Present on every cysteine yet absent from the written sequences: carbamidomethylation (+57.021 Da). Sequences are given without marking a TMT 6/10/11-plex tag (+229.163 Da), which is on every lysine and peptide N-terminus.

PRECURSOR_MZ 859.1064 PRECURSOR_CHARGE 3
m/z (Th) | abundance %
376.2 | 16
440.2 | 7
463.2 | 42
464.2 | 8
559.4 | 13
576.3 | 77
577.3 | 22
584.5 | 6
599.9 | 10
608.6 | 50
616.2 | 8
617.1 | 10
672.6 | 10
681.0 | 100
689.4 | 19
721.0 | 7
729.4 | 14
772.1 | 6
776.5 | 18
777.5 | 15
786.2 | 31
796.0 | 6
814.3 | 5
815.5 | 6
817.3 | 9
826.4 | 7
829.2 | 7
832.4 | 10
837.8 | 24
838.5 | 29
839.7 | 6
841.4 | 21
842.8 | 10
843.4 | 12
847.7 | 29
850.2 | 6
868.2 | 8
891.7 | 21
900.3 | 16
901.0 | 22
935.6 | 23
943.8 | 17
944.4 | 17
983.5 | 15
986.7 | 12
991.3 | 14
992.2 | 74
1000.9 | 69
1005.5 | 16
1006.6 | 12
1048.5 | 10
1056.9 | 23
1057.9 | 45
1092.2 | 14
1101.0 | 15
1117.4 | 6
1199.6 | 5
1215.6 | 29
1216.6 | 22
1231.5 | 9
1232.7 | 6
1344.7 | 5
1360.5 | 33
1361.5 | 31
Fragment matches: y(1) = 376.2, y(2) = 463.2, y(3) = 576.3, y(4) = 689.4, y(5) = 776.5, y(7) = 1005.5, y(9) = 1215.6, y(9)^2+ = 608.6, y(10) = 1344.7, b(8) = 1117.4, b(8)^2+ = 559.4, b(9) = 1231.5, b(9)^2+ = 616.2, b(10) = 1360.5, b(10)^2+ = 681.0, b(11)^2+ = 729.4, b(12)^2+ = 786.2, b(13)^2+ = 842.8, b(14)^2+ = 900.3, b(15)^2+ = 943.8, b(16)^2+ = 1000.9, b(17)^2+ = 1056.9, b(18)^2+ = 1101.0, y(2) isotope = 464.2, y(3) isotope = 577.3, y(7) isotope = 1006.6, y(9) isotope = 1216.6, b(9) isotope = 1232.7, b(10) isotope = 1361.5
Top candidate: HANSGCNFNEPINDSIISK - secure
Mods: only the fixed ones; Mass error: +2.8 ppm; Bonds covered: 11 of 18; Protein: Histone deacetylase HDA1 (HDA1, P53973); Protein positions: 435-453; Measured neutral mass: 2574.297 Da

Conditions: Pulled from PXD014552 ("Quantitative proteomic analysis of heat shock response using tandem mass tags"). In terms of species, the sample is from Saccharomyces cerevisiae. Recorded for this sample: run type: fraction series; method: TMT 2-plex, multinotch SPS-MS3, Orbitrap Fusion; fraction: super-fraction 12. Expect fragment mass errors of up to 0.5 m/z.